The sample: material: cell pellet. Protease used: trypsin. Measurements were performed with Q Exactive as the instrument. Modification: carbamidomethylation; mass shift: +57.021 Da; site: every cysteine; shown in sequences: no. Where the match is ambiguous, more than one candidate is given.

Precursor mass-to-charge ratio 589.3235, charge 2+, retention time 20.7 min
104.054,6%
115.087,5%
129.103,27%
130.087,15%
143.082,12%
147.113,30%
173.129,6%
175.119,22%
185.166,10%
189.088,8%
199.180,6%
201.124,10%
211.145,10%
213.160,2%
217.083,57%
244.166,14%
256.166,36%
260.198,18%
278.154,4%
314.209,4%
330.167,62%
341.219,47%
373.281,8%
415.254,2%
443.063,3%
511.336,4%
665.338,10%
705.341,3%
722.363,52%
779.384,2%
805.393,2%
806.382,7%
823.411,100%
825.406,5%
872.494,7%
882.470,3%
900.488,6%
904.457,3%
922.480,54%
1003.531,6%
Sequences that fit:
* AAIVTGGSSMKR - very strong
Elemental formula: C48H88N16O16S
Calculated monoisotopic mass: 1176.6285 Da
Error: +3.4 ppm
Backbone bonds with an ion: 6 of 11
Observed mass: 1176.632 Da
Ion assignments: 104.054 -> immonium M; 115.087 -> a2; 143.082 -> b2; 173.129 -> internal-VT-CO; 175.119 -> y1; 185.166 -> internal-IV-CO; 201.124 -> internal-VT; 213.160 -> internal-IV; 256.166 -> b3; 314.209 -> internal-IVT; 665.338 -> y6; 705.341 -> y7-NH3; 722.363 -> y7; 806.382 -> y8-NH3; 823.411 -> y8; 922.480 -> y9; 1003.531 -> b11